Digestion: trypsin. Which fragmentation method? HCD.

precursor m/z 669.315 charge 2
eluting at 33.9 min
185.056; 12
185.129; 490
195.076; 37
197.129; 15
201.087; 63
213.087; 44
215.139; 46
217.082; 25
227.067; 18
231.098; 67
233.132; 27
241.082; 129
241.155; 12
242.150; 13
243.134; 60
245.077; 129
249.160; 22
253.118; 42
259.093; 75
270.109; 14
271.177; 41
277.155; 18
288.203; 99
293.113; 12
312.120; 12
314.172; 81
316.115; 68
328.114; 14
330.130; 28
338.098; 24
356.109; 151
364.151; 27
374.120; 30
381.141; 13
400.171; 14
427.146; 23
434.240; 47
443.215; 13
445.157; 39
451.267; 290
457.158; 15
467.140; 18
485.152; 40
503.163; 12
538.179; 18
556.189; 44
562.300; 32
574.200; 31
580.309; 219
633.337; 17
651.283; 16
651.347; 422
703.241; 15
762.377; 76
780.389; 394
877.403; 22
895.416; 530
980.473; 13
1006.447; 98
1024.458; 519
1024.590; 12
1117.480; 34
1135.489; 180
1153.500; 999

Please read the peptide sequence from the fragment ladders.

For precursor m/z 669.315 and charge 2+: neutral mass 1336.615 Da.

In the y series, reading runs from the C-terminus and begins at water plus a proton (19.018):
y2 288.203: +269.185 = a gap that may be L/I + R (this step gives no order)
y3 451.267: +163.064 = Y
y4 580.309: +129.042 = E
y5 651.347: +71.038 = A
y6 780.389: +129.042 = E
y7 895.416: +115.027 = D
y8 1024.458: +129.042 = E
y9 1153.500: +129.042 = E
Interval from the last y ion to the full peptide (MH+): 184.12 = a gap that may be A + L/I (this step gives no order)

Reading from the N-terminal end, the b series starts at a proton (1.007):
b2 185.129: +184.122 = a gap that may be A + L/I (this step gives no order)
b3 314.172: +129.043 = E
b4 443.215: +129.043 = E

So far the sequence reads (184.122 Da)EEDEAEY(269.185 Da), with masses in place of the unread parts.

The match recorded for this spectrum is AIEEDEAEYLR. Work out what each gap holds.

- AI: calculated 184.121, observed 184.122
- LR: calculated 269.185, observed 269.185
The peptide's calculated mass is 1336.615 Da.

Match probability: 99%
Labelled peaks: {"288.20": "y2", "451.27": "y3", "580.31": "y4", "651.35": "y5", "780.39": "y6", "895.42": "y7", "1024.46": "y8", "1153.50": "y9", "185.13": "b2", "314.17": "b3", "443.22": "b4", "271.18": "y2-NH3", "434.24": "y3-NH3", "562.30": "y4-H2O", "633.34": "y5-H2O", "762.38": "y6-H2O", "877.40": "y7-H2O", "1006.45": "y8-H2O", "1135.49": "y9-H2O", "201.09": "int(EA)", "215.14": "int(IE-CO)", "217.08": "int(ED-CO)", "227.07": "int(ED-H2O)", "231.10": "int(EE-CO)", "241.08": "int(EE-H2O)", "243.13": "int(IE)", "245.08": "int(ED)", "249.16": "int(YL-CO)", "259.09": "int(EE)", "277.16": "int(YL)", "293.11": "int(EY)", "312.12": "int(EAE-H2O)", "316.12": "int(DEA)", "330.13": "int(EAE)", "356.11": "int(EED-H2O)", "364.15": "int(AEY)", "374.12": "int(EED)", "445.16": "int(EDEA)", "503.16": "int(EEDE)"}